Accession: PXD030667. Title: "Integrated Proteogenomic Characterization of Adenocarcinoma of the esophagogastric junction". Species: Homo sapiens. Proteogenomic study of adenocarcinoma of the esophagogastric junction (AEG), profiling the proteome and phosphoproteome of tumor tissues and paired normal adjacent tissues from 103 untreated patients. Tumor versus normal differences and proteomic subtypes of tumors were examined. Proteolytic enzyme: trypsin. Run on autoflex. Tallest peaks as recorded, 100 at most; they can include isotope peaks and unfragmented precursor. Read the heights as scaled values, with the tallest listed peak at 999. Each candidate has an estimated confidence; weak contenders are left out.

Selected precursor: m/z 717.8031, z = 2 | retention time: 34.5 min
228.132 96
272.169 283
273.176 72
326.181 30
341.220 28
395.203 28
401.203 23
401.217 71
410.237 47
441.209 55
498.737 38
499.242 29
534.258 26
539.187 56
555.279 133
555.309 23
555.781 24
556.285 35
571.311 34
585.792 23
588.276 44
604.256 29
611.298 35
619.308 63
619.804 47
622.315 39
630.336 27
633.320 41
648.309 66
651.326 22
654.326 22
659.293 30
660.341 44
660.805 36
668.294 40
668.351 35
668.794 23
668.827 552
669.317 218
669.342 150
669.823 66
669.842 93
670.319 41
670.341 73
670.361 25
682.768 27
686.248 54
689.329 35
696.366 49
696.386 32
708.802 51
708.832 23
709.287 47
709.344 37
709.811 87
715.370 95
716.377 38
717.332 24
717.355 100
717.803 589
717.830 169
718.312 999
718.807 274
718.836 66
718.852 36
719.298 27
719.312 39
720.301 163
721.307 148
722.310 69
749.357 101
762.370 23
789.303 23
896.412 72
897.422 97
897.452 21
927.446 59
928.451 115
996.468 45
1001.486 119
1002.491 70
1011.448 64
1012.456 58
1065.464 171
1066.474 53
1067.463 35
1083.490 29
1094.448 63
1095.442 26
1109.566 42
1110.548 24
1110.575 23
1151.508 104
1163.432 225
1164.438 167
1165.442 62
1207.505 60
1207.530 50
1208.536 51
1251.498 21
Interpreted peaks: 272.169 y2 +PR | 534.258 y4 +FD | 648.309 y5 +N | 749.357 y6 +T | 896.412 y7 +F | 1011.448 y8 +D | 539.187 b5 | 686.248 b6 +F | 1163.432 b10 | 1151.508 y10-H3PO4 | 326.181 b4-H3PO4 | 441.209 b5-H3PO4 | 588.276 b6-H3PO4 | 689.329 b7-H3PO4 | 1065.464 b10-H3PO4 | 668.827 parent-H3PO4²⁺ | 708.802 parent-H2O²⁺ | 709.287 parent-NH3²⁺ | 717.803 parent²⁺ | 273.176 y2 iso1 | 1012.456 y8 iso1 | 1066.474 b10-H3PO4 iso1 | 1164.438 b10 iso1 | 1165.442 b10 iso2
Leading candidate: GKS[Phospho]ADFTNFDPR (0.99)
PTMs: phosphorylation on S3 | Matched intensity: 36% | Cleavages seen: 6 of 11 | Protein: Carbonic anhydrase 2 (CA2, P00918) | Protein positions: 170-181 | Organism: Homo sapiens